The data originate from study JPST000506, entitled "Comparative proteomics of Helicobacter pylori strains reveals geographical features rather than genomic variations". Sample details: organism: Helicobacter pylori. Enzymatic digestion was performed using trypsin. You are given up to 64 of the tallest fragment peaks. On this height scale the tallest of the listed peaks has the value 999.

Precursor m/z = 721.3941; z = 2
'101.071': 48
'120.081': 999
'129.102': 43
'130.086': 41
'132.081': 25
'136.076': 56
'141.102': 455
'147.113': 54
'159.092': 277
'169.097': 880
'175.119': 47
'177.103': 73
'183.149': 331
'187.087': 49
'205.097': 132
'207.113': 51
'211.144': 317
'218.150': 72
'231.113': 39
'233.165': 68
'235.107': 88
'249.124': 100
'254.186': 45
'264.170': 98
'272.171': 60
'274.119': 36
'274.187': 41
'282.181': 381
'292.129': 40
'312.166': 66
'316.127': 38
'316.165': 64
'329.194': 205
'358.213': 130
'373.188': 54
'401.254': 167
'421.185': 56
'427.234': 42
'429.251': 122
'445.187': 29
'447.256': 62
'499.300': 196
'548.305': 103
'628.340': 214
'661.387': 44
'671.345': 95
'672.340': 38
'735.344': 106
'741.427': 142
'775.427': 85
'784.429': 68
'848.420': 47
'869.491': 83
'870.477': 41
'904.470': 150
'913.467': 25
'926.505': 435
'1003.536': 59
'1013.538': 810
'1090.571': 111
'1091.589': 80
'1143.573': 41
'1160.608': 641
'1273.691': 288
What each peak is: 175.119 (y1 +R) | 272.171 (y2 +P) | 329.194 (y3 +G) | 499.300 (y5 +GI) | 628.340 (y6 +E) | 741.427 (y7 +I) | 869.491 (y8 +Q) | 926.505 (y9 +G) | 1013.538 (y10 +S) | 1160.608 (y11 +F) | 1273.691 (y12 +L) | 169.097 (b2 +AP) | 282.181 (b3 +L) | 429.251 (b4 +F) | 312.166 (y3-17) | 1143.573 (y11-17) | 264.170 (b3-18) | 141.102 (a2) | 254.186 (a3) | 401.254 (a4) | 183.149 (internal-PL-28) | 207.113 (internal-FS-28) | 211.144 (internal-PL) | 235.107 (internal-FS) | 274.119 (internal-FSG-18) | 292.129 (internal-FSG) | 358.213 (internal-PLF) | 101.071 (imm(Q)) | 120.081 (imm(F))
Leading candidate: APLFSGQIEGIGPR
Confidence: 0.99
Chemical formula: C65H104N18O19
Calculated mass: 1440.7725 Da
Precursor mass error: +0.8 ppm
Backbone bonds with an ion: 11 of 13
Source protein: tRNA uridine 5-carboxymethylaminomethyl modification enzyme MnmG (mnmG, P56138)
Position in protein: 259-272
Taxon: Helicobacter pylori
Order not shown by the fragments: A1-P2, G10-I11